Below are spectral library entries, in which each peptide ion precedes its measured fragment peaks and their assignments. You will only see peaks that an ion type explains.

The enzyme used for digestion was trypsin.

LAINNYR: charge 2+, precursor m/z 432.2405
86.097, 100 imm. L/I
136.076, 7 imm. Y
157.134, 30 a2
175.120, 6 y1
185.129, 13 b2
228.134, 2 internal IN
338.182, 2 y2
452.224, 2 y3
566.268, 9 y4
679.354, 2 y5
Reliability: very high, 99%

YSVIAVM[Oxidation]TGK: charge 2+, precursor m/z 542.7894
84.082, 13 imm. K-NH3
86.097, 41 imm. L/I
129.103, 14 y1-H2O
130.086, 6 y1-NH3
136.076, 100 imm. Y
147.113, 7 y1
204.135, 3 y2
223.108, 26 a2
233.092, 29 b2-H2O
251.103, 21 b2
305.183, 7 y3
332.160, 28 b3-H2O
452.220, 9 y4
551.286, 11 y5
558.322, 10 y6-CH4SO
622.324, 31 y6
735.409, 26 y7
834.475, 6 y8
Reliability: very high, 99%